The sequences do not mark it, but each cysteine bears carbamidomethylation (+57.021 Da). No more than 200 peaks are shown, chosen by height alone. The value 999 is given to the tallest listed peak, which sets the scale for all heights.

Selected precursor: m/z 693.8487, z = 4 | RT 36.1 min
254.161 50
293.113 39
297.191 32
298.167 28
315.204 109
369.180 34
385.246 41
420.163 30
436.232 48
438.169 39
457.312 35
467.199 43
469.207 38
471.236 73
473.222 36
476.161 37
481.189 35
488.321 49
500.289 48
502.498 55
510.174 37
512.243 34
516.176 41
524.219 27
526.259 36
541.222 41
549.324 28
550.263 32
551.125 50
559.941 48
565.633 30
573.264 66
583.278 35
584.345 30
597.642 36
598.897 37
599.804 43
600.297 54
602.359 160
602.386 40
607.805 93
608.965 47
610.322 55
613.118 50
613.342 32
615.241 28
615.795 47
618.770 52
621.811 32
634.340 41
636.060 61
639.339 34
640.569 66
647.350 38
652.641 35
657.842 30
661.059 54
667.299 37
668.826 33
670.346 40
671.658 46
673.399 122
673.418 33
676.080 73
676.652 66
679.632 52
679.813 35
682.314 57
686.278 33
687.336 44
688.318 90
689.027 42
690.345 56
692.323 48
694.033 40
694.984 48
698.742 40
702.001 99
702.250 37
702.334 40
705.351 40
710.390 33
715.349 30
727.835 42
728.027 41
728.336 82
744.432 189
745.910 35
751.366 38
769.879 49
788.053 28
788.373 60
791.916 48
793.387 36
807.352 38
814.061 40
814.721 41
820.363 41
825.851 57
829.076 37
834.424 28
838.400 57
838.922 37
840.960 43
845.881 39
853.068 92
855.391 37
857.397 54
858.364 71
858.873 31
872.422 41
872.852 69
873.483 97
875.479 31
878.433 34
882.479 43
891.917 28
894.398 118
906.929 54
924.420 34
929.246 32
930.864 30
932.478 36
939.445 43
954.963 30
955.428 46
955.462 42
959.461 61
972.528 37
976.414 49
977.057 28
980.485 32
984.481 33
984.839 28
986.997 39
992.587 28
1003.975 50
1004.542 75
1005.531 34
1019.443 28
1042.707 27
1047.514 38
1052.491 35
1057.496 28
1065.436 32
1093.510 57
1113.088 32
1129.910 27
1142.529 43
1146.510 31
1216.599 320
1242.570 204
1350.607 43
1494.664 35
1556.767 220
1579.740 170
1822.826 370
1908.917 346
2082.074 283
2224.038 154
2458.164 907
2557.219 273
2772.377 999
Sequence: SKVPHLSDDRHFHPDMEAANTLVR
ID confidence: fairly confident
PTMs: none | Formula: C119H186N38O37S | Intensity explained: 31% | Species: Caulobacter vibrioides | Observed mass: 2771.366 Da | Order not shown by the fragments: S1-K2, P4-H5, L6-D8, D9-H13, P14-M16, T21-R24
Matched peaks:
297.191 → b3-H2O
315.204 → b3
481.189 → internal HPDM
488.321 → y4
524.219 → internal DDRH
549.324 → b5
550.263 → internal PHLSD
584.345 → y5-H2O
599.804 → y11-H2O²⁺
600.297 → y11-NH3²⁺
602.359 → y5
615.241 → internal PDMEAA
668.826 → y12-NH3²⁺
673.399 → y6
744.432 → y7
769.879 → b13-H2O²⁺
853.068 → y22³⁺
873.483 → y8
954.963 → y16²⁺
955.462 → y16²⁺ 13C
1003.975 → y17-NH3²⁺
1216.599 → y11
1556.767 → b13
1908.917 → y16
2224.038 → y19
2458.164 → y21
2557.219 → y22

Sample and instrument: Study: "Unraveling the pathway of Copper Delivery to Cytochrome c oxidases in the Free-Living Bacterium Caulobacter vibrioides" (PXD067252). Organism of origin: Caulobacter vibrioides NA1000. The sample: strain: NA1000; material: whole cells. The protease used was trypsin. The instrument was timsTOF Pro.